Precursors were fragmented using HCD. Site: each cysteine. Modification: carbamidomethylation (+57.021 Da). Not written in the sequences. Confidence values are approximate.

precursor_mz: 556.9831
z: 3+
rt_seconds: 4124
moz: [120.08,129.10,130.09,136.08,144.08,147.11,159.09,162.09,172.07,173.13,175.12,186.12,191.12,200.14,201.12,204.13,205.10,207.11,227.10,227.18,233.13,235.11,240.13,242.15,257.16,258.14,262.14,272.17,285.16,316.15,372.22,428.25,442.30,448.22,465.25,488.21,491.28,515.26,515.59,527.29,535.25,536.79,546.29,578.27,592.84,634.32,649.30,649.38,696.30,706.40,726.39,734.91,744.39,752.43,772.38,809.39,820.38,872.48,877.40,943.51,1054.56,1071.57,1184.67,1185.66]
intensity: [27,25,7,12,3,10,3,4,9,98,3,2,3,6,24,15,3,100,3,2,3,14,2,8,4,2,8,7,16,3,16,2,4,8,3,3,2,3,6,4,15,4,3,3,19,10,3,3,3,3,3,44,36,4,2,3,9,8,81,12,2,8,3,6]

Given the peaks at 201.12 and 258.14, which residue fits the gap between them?
Observed difference: 57.02. Matching residue: glycine (G). Residue mass: 57.02.

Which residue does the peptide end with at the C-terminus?
Glycine (G)

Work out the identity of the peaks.
GN internal = 172.07, a2 = 173.13, y2-H2O = 186.12, AK internal = 200.14, b2 = 201.12, y2 = 204.13, IL internal = 227.18, b3-H2O = 240.13, LQ internal = 242.15, y3-H2O = 257.16, b3 = 258.14, LGN internal = 285.16, y4 = 372.22, y11-H2O^2 = 527.29, y6 = 546.29, y12^2 = 592.84, y13^2 = 649.38, y14^2 = 706.40, y8-H2O = 726.39, y15^2 = 734.91, y8 = 744.39, y9 = 872.48, y10 = 943.51, y11-NH3 = 1054.56, y11 = 1071.57, y12 = 1184.67

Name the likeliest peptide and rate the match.
SLGNILQAKPTSSPAKG
Estimated confidence: 99%
Another precursor seems to contribute: SFGGEVSWDK [z=2] - y1 = 147.11, b2 = 235.11, y2 = 262.14, y3 = 448.22, y4 = 535.25, y5 = 634.32, y7 = 820.38, y8 = 877.40